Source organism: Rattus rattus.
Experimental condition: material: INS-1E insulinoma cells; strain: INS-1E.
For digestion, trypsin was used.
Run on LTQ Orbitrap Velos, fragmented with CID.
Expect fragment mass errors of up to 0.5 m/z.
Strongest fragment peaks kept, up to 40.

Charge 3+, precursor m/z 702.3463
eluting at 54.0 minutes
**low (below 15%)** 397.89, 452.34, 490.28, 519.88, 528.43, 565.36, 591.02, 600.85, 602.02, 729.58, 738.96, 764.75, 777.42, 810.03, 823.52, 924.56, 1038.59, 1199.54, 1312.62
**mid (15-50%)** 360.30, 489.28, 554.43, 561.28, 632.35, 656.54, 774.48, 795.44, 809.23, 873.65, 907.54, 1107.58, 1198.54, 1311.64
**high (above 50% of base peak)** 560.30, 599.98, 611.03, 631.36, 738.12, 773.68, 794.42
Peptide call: [iTRAQ8plex]-FLEETNC[Carbamidomethyl]LYAAEGQR
Certainty: 0.99
Also possible: -
Chemical formula: C84[13C]7H141N24[15N]O30S; Calculated mass: 2104.0202 Da; Precursor mass error: -1.5 ppm; Bond coverage: 11 of 14; Precursor neutral mass: 2104.017 Da
Explained peaks: 360.30: y3, 397.89: y7^2, 452.34: b1, 489.28: y4, 490.28: y4 iso1, 519.88: b6^2, 560.30: y5, 561.28: y5 iso1, 565.36: b2, 591.02: b7-H2O^2, 599.98: b7^2, 631.36: y6, 632.35: y6 iso1, 656.54: b8^2, 738.12: b9^2, 773.68: b10^2, 777.42: y7-NH3, 794.42: y7, 795.44: y7 iso1, 809.23: b11^2, 823.52: b4, 873.65: b12^2, 907.54: y8, 924.56: b5, 1038.59: b6, 1198.54: b7, 1199.54: b7 iso1, 1311.64: b8, 1312.62: b8 iso1